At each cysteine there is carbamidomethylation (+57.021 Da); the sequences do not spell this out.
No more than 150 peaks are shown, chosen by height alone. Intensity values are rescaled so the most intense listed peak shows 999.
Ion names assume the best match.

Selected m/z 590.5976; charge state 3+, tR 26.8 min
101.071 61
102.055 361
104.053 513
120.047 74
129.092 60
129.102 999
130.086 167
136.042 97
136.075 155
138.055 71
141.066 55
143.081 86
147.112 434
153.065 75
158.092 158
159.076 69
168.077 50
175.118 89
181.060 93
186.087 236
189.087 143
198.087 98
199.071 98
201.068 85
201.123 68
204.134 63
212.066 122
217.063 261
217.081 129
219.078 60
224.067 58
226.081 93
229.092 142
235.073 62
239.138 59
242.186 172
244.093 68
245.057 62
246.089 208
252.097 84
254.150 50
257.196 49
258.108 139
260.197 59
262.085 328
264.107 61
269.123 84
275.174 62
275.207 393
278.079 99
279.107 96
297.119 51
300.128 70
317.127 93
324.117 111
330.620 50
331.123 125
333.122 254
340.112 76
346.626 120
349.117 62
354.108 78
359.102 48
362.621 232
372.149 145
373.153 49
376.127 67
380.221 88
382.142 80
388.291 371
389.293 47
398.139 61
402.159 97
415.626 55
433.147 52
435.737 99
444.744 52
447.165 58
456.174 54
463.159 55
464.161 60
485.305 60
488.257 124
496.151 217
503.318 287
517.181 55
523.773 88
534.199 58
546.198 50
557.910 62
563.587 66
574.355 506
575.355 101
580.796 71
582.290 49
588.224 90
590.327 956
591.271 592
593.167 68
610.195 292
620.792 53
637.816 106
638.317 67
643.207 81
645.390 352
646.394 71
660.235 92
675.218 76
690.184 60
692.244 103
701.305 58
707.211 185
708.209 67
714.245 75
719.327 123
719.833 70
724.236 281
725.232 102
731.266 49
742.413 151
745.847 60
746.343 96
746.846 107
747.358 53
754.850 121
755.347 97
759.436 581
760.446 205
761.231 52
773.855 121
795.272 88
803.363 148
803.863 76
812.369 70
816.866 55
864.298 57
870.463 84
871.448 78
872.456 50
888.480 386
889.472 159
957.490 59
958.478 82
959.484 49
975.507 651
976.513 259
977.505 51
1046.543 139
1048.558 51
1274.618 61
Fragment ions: 147.112 y(1)+, 275.207 y(2)+, 388.291 y(3)+, 503.318 y(4)+, 574.355 y(5)+, 645.390 y(6)+, 759.436 y(7)+, 380.221 y(7)++, 888.480 y(8)+, 444.744 y(8)++, 975.507 y(9)+, 488.257 y(9)++, 1046.543 y(10)+, 523.773 y(10)++, 580.796 y(11)++, 1274.618 y(12)+, 637.816 y(12)++, 719.327 y(13)++, 754.850 y(14)++, 262.085 b(2)+, 333.122 b(3)+, 496.151 b(4)+, 610.195 b(5)+, 724.236 b(6)+, 795.272 b(7)+, 129.102 y(1)-H2O+, 130.086 y(1)-NH3+, 257.196 y(2)-H2O+, 485.305 y(4)-H2O+, 742.413 y(7)-NH3+, 870.463 y(8)-H2O+, 871.448 y(8)-NH3+, 435.737 y(8)-H2O++, 957.490 y(9)-H2O+, 958.478 y(9)-NH3+, 745.847 y(14)-H2O++, 746.343 y(14)-NH3++, 803.363 y(15)-NH3++, 198.087 b(2)-CH4SO+, 245.057 b(2)-NH3+, 269.123 b(3)-CH4SO+, 546.198 b(5)-CH4SO+, 593.167 b(5)-NH3+, 660.235 b(6)-CH4SO+, 707.211 b(6)-NH3+, 864.298 b(8)-H2O+, 120.047 a(1)+, 141.066 AS-H2O internal, 143.081 AA internal, 158.092 NA-CO internal, 159.076 AS internal, 186.087 NA internal, 189.087 SE-CO internal, 199.071 SE-H2O internal, 217.081 SE internal, 226.081 EN-H2O internal, 229.092 NN internal, 235.073 AM[+31.9898] internal, 242.186 LK internal, 244.093 EN internal, 258.108 AAD internal, 278.079 M[+31.9898]N internal, 300.128 NNA internal, 331.123 SEN internal, 349.117 NAM[+31.9898] internal, 372.149 NAAD internal, 402.159 NASE internal, 463.159 NAM[+31.9898]N internal, 102.055 imm E, 104.053 imm M, 373.153 NAAD internal isotope, 389.293 y(3)+ isotope, 575.355 y(5)+ isotope, 638.317 y(12)++ isotope, 646.394 y(6)+ isotope, 708.209 b(6)-NH3+ isotope, 719.833 y(13)++ isotope, 746.846 y(14)-NH3++ isotope, 755.347 y(14)++ isotope, 760.446 y(7)+ isotope, 803.863 y(15)-NH3++ isotope, 872.456 y(8)-NH3+ isotope, 959.484 y(9)-NH3+ isotope, 976.513 y(9)+ isotope
Candidate peptides:
* M[+15.9949]NAM[+31.9898]NNASENAADLKK 90%
Precursor mass error: -0.6 ppm | Matched intensity: 67% | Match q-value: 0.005 | Measured neutral mass: 1768.771 Da | Residues whose order the peaks leave open: M1-N2

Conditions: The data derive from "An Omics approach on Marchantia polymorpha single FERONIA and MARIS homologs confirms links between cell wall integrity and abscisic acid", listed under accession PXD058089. Sample: Marchantia polymorpha. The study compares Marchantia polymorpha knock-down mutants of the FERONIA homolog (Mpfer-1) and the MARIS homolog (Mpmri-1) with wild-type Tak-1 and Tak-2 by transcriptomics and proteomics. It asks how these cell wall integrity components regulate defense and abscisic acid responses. Sample details: run type: fraction series; material: thallus with rhizoids; pooled conditions: Tak-1, Tak-2, Mpfer-1, Mpmri-1; extract: strong cation exchange fractionation; fraction: SCX fraction 5. Proteins were proteolysed with trypsin. Measured on Q Exactive Plus (HCD).